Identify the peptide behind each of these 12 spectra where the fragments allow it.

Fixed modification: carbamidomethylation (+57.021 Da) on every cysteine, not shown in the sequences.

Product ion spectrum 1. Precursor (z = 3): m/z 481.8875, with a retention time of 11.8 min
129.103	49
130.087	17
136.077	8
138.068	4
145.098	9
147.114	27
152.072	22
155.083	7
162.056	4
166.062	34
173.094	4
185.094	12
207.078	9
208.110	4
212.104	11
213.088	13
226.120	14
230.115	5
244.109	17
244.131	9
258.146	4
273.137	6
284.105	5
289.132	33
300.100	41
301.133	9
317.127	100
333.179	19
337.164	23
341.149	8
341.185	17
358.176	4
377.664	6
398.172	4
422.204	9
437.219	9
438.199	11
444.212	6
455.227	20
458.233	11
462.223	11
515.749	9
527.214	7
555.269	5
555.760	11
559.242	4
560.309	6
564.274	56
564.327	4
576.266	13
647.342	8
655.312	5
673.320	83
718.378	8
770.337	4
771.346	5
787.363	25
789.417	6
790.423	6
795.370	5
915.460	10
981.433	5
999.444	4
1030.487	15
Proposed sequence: YH[Oxidation]PDKNPNEGEK
Reliability: 75%
Interpreted peaks: 147.11 y1, 333.18 y3, 462.22 y4, 576.27 y5, 673.32 y6, 337.16 y6(2+), 787.36 y7, 915.46 y8, 458.23 y8(2+), 1030.49 y9, 515.75 y9(2+), 564.27 y10(2+), 317.13 b2, 771.35 b6, 129.10 y1-18, 130.09 y1-17, 258.15 y2-18, 444.21 y4-18, 559.24 y5-17, 655.31 y6-18, 770.34 y7-17, 555.27 y10-18(2+), 555.76 y10-17(2+), 377.66 b6-17(2+), 289.13 a2, 185.09 internal-PD-28, 212.10 internal-NP, 213.09 internal-PD, 244.13 internal-DK, 341.15 internal-PNE, 341.19 internal-PDK, 358.18 internal-DKN, 398.17 internal-PNEG, 455.23 internal-PDKN, 527.21 internal-PNEGE, 136.08 Y immonium

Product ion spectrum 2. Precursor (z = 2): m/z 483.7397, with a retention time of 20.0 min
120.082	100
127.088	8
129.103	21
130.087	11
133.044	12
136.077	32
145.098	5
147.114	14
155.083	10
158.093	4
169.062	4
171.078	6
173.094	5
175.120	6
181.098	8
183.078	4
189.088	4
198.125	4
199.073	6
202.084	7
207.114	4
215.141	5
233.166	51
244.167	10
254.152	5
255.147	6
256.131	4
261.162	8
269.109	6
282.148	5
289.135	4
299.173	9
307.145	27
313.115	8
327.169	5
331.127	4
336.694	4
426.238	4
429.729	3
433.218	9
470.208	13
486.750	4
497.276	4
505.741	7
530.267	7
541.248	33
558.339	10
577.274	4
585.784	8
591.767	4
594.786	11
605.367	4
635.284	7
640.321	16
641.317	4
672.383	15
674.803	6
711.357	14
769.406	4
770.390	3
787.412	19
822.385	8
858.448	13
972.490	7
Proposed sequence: TAT[Dehydrated]AVAYCK
Reliability: 75%
Alternative assignments: T[Dehydrated]ATAVAYCK [10%]
Protein match: Small ribosomal subunit protein uS9 (LOC113500369, A0A7E5W8Z9); Protein's organism: Trichoplusia ni
Interpreted peaks for the first candidate: 147.11 y1, 307.15 y2, 470.21 y3, 541.25 y4, 640.32 y5, 711.36 y6, 433.22 y8(2+), 173.09 b2, 256.13 b3, 327.17 b4, 426.24 b5, 497.28 b6, 129.10 y1-18, 130.09 y1-17, 289.14 y2-18, 155.08 b2-18, 145.10 a2, 299.17 a4, 254.15 internal-T[Dehydrated]AV, 133.04 C(cam) immonium, 136.08 Y immonium

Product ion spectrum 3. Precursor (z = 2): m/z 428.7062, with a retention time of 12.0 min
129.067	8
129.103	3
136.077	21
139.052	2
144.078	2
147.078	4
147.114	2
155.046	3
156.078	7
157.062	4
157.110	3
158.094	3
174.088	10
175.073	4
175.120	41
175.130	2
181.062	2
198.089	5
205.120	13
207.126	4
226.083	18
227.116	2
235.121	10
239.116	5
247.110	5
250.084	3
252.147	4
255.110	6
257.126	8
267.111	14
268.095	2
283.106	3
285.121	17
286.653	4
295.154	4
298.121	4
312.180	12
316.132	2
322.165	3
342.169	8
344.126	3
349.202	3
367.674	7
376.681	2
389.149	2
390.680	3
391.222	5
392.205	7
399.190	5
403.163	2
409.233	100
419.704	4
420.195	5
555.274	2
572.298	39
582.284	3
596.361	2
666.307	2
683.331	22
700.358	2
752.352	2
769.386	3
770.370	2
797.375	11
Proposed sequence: SS[Dehydrated]QYPHR
Reliability: 75%
Alternative assignments: S[Dehydrated]SQYPHR [15%]
Protein match: Large ribosomal subunit protein eL6 (LOC113503104, A0A7E5WJ27); Protein's organism: Trichoplusia ni
Interpreted peaks for the first candidate: 175.12 y1, 312.18 y2, 409.23 y3, 572.30 y4, 286.65 y4(2+), 700.36 y5, 769.39 y6, 157.06 b2, 285.12 b3, 157.11 y1-18, 158.09 y1-17, 295.15 y2-17, 391.22 y3-18, 392.21 y3-17, 555.27 y4-17, 683.33 y5-17, 342.17 y5-17(2+), 752.35 y6-17, 376.68 y6-17(2+), 139.05 b2-18, 267.11 b3-18, 268.10 b3-17, 129.07 a2, 257.13 a3, 419.70 parent-18(2+), 420.20 parent-17(2+), 198.09 internal-S[Dehydrated]Q, 207.13 internal-PH-28, 235.12 internal-PH, 136.08 Y immonium

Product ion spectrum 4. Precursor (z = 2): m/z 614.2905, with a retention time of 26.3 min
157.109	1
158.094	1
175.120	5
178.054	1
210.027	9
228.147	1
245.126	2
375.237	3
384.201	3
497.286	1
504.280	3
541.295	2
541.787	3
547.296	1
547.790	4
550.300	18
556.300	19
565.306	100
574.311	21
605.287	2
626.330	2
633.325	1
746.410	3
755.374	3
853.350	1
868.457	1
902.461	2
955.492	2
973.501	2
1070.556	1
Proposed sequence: RAS[Phospho]SLEELSR
Reliability: 80%
Alternative assignments: RASS[Phospho]LEELSR [15%]
Interpreted peaks for the first candidate: 175.12 y1, 375.24 y3, 504.28 y4, 633.33 y5, 746.41 y6, 228.15 b2, 853.35 b7, 157.11 y1-18, 158.09 y1-17, 245.13 y2-17, 902.46 y8-98, 973.50 y9-98, 384.20 b4-98, 497.29 b5-98, 626.33 b6-98, 755.37 b7-98, 868.46 b8-98, 955.49 b9-98, 565.31 parent-98(2+), 605.29 parent-18(2+)

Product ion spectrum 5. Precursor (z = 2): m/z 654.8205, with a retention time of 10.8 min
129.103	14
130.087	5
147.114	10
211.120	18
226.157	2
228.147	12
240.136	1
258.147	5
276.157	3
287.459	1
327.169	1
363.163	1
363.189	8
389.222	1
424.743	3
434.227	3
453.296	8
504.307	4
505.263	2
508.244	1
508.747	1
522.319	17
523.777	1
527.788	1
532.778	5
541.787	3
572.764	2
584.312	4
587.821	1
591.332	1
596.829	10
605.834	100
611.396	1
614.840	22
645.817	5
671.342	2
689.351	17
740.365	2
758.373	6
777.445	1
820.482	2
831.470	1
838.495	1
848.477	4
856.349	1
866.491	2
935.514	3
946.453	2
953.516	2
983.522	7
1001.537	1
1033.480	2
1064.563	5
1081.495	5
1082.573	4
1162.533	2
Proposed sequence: ARPKS[Phospho]PSAASEK
Reliability: 99%
PTMs: phosphorylation on S5; Calculated monoisotopic mass: 1307.6235 Da; Precursor mass error: +2.3 ppm; Cleavages seen: 8 of 11; Protein match: RNA-binding protein with serine-rich domain 1-A-like isoform X1 (LOC113498912, A0A7E5W2Y7); Protein's organism: Trichoplusia ni
Interpreted peaks: 147.11 y1, 276.16 y2, 363.19 y3, 434.23 y4, 505.26 y5, 689.35 y7, 856.35 y8, 1081.50 y10, 228.15 b2, 453.30 b4, 946.45 b9, 1033.48 b10, 1162.53 b11, 129.10 y1-18, 130.09 y1-17, 258.15 y2-18, 671.34 y7-18, 758.37 y8-98, 983.52 y10-98, 211.12 b2-17, 522.32 b5-98, 777.45 b8-98, 389.22 b8-98(2+), 848.48 b9-98, 424.74 b9-98(2+), 935.51 b10-98, 508.24 b10-18(2+), 1064.56 b11-98, 532.78 b11-98(2+), 572.76 b11-18(2+), 605.83 parent-98(2+), 645.82 parent-18(2+), 226.16 internal-PK, 327.17 internal-PSAA

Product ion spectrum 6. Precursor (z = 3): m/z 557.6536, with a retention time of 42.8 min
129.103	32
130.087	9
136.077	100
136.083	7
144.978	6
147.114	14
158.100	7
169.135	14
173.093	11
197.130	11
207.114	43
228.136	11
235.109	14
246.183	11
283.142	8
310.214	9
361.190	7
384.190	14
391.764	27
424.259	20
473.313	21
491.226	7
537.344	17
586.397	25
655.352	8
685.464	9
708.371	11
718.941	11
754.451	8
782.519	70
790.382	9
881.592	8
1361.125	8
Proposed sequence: YAT[Dehydrated]ATDGKVPVINIVK
Reliability: 35%
Alternative assignments: YATAT[Dehydrated]DGKVPVINIVK [35%]; YATATD[Dehydrated]GKVPVINIVK [20%]
Protein match: Large ribosomal subunit protein uL15 (LOC113508582, A0A7E5X521); Protein's organism: Trichoplusia ni
Interpreted peaks for the first candidate: 147.11 y1, 246.18 y2, 473.31 y4, 586.40 y5, 685.46 y6, 782.52 y7, 391.76 y7(2+), 881.59 y8, 718.94 y14(2+), 754.45 y15(2+), 235.11 b2, 790.38 b8, 129.10 y1-18, 130.09 y1-17, 207.11 a2, 169.14 internal-VP-28, 173.09 internal-AT, 197.13 internal-VP, 228.14 internal-IN, 310.21 internal-PVI, 424.26 internal-PVIN, 537.34 internal-PVINI, 136.08 Y immonium

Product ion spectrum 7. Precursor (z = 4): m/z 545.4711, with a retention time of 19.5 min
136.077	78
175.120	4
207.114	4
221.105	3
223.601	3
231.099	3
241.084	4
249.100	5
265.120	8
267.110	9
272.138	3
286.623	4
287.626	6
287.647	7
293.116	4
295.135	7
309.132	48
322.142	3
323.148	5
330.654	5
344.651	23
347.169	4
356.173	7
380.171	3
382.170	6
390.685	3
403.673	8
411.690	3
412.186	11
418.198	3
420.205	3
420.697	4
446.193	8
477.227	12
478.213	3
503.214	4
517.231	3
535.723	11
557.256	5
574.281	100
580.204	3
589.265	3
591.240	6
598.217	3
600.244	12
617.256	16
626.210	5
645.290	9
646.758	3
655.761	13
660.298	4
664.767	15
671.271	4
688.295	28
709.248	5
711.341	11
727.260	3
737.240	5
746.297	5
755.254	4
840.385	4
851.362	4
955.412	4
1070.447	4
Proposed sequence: [Carbamyl]-GAHHGNAYEEDDEHPGMNR
Reliability: 90%
PTMs: carbamylation on the N-terminus; Calculated monoisotopic mass: 2177.8569 Da; Precursor mass error: -0.8 ppm; Cleavages seen: 15 of 18; Protein match: DnaJ homolog subfamily A member 1 (LOC113500490, A0A7E5W8U8); Protein's organism: Trichoplusia ni
Interpreted peaks: 175.12 y1, 420.21 y3, 477.23 y4, 574.28 y5, 287.65 y5(2+), 711.34 y6, 356.17 y6(2+), 840.39 y7, 420.70 y7(2+), 955.41 y8, 478.21 y8(2+), 1070.45 y9, 535.72 y9(2+), 600.24 y10(2+), 664.77 y11(2+), 746.30 y12(2+), 309.13 b3, 446.19 b4, 223.60 b4(2+), 503.21 b5, 617.26 b6, 688.30 b7, 344.65 b7(2+), 851.36 b8, 272.14 y2-17, 557.26 y5-17, 411.69 y7-18(2+), 412.19 y7-17(2+), 591.24 y10-18(2+), 655.76 y11-18(2+), 671.27 b7-17, 418.20 a4, 589.27 a6, 660.30 a7, 249.10 internal-EH-18, 265.12 internal-YE-28, 267.11 internal-EH, 293.12 internal-YE, 380.17 internal-HGNA, 136.08 Y immonium

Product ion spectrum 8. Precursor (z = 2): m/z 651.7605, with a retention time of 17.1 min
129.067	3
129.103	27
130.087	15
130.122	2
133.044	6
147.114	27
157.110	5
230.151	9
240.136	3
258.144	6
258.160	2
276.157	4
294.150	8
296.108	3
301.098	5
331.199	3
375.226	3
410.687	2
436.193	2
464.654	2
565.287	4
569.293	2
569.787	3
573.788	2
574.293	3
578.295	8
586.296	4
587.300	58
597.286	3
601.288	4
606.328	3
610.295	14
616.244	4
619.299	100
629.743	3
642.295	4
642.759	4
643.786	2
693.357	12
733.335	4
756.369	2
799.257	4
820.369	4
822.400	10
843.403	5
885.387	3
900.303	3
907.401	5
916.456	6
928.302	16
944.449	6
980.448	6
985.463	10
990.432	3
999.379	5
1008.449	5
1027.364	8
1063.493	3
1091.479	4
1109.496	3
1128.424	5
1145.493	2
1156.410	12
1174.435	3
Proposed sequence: AGECTEEEVEK + a sodium ion in place of a proton (+21.982 Da) (site open)
Reliability: 90%
Protein match: Small ribosomal subunit protein uS13 (LOC113493481, A0A2H4WW82); Protein's organism: Trichoplusia ni
Interpreted peaks: 147.11 y1, 276.16 y2, 375.23 y3, 885.39 y7, 616.24 y10(2+), 129.07 b2, 799.26 b7, 928.30 b8, 1027.36 b9, 1156.41 b10, 129.10 y1-18, 130.09 y1-17, 258.14 y2-18, 900.30 a8, 999.38 a9, 1128.42 a10, 642.76 parent-18(2+), 133.04 C(cam) immonium

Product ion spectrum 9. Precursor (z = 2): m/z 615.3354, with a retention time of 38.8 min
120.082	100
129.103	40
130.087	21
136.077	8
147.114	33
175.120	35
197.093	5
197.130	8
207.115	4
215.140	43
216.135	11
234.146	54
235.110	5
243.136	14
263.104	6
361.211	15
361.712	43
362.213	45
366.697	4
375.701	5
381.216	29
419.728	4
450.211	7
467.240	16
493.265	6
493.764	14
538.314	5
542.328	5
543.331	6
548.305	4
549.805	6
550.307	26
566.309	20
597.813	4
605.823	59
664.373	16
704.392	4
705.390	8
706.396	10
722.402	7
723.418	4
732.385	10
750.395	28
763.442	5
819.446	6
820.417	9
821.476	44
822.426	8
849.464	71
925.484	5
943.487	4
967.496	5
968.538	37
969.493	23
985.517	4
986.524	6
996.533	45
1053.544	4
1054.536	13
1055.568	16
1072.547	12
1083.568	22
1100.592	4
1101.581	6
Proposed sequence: VN[Ammonia-loss]NRVPSVFSK
Reliability: 55%
Alternative assignments: VNN[Ammonia-loss]RVPSVFSK [15%]
Interpreted peaks for the first candidate: 147.11 y1, 234.15 y2, 381.22 y3, 664.37 y6, 763.44 y7, 197.09 b2, 467.24 b4, 566.31 b5, 750.40 b7, 375.70 b7(2+), 849.46 b8, 996.53 b9, 1083.57 b10, 129.10 y1-18, 130.09 y1-17, 216.14 y2-18, 450.21 b4-17, 732.39 b7-18, 366.70 b7-18(2+), 538.31 a5, 722.40 a7, 968.54 a9, 1055.57 a10, 197.13 internal-VP, 207.12 internal-FS-28, 235.11 internal-FS, 120.08 F immonium

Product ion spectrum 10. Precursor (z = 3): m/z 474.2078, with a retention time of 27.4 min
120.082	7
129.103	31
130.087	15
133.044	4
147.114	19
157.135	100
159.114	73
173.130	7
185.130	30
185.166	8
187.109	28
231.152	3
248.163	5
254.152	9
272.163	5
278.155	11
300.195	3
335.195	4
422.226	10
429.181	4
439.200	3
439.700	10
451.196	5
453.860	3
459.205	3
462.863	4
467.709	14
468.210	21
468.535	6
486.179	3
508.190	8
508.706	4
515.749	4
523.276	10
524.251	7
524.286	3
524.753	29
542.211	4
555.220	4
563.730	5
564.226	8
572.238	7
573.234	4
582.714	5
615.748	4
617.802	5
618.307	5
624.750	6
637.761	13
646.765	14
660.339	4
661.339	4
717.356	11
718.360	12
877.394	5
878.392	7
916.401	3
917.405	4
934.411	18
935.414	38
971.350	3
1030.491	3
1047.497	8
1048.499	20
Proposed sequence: KFEDATVQADMK plus a calcium ion in place of two protons (+37.947 Da), site not determined
Reliability: 90%
Interpreted peaks: 147.11 y1, 278.16 y2, 451.20 y8(2+), 508.71 y9(2+), 573.23 y10(2+), 646.77 y11(2+), 572.24 b10(2+), 637.76 b11(2+), 129.10 y1-18, 130.09 y1-17, 564.23 y10-18(2+), 563.73 b10-17(2+), 468.21 parent-18(3+), 468.54 parent-17(3+), 120.08 F immonium

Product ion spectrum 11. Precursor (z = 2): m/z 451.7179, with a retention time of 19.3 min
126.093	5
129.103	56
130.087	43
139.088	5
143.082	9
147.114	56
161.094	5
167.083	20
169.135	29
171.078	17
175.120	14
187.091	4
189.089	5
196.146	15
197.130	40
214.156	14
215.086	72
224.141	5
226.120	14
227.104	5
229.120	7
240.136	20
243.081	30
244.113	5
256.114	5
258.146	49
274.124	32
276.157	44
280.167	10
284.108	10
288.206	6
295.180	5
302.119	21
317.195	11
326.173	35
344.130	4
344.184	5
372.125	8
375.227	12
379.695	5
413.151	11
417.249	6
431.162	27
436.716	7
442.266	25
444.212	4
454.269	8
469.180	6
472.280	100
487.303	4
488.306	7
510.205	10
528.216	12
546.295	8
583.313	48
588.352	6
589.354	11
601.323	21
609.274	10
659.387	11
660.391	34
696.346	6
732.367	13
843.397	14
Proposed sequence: ST[Dehydrated]MEPVEK
Reliability: 60%
Alternative assignments: S[Dehydrated]TMEPVEK [30%]
Interpreted peaks for the first candidate: 147.11 y1, 276.16 y2, 375.23 y3, 472.28 y4, 601.32 y5, 732.37 y6, 171.08 b2, 302.12 b3, 431.16 b4, 528.22 b5, 129.10 y1-18, 130.09 y1-17, 258.15 y2-18, 454.27 y4-18, 583.31 y5-18, 284.11 b3-18, 413.15 b4-18, 510.21 b5-18, 609.27 b6-18, 143.08 a2, 274.12 a3, 169.14 internal-PV-28, 187.09 internal-T[Dehydrated]M-28, 197.13 internal-PV, 215.09 internal-T[Dehydrated]M, 227.10 internal-EP, 229.12 internal-VE, 326.17 internal-EPV, 344.13 internal-T[Dehydrated]ME

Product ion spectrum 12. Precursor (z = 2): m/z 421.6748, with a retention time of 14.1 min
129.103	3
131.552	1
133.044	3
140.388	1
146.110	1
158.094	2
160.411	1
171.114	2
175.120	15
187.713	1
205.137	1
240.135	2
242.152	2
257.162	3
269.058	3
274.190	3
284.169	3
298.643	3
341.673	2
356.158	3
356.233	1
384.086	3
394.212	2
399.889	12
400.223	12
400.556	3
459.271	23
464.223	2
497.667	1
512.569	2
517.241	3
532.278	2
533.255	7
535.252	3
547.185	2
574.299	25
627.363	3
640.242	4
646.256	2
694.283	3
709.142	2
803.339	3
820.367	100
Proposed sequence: MDDGQVR with a sodium ion in place of a proton (+21.982 Da) (unlocalised)
Reliability: 90%
Protein match: Single-stranded DNA-binding protein, mitochondrial (LOC113508427, A0A7E5X262); Protein's organism: Trichoplusia ni
Interpreted peaks: 175.12 y1, 274.19 y2, 459.27 y4, 574.30 y5, 356.16 y6(2+), 269.06 b2, 384.09 b3, 158.09 y1-17, 257.16 y2-17, 694.28 y6-17

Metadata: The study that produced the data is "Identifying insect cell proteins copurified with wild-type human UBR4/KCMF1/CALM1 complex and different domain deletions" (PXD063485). The biological material was derived from Trichoplusia ni. Sample conditions: strain: High Five cells; material: purified recombinant human UBR4/KCMF1/CALM1 complex with copurified insect proteins; extract: HisTrap affinity and size-exclusion purification. The proteins were cleaved with trypsin. The instrument was Orbitrap Exploris 480, and the fragmentation method was HCD.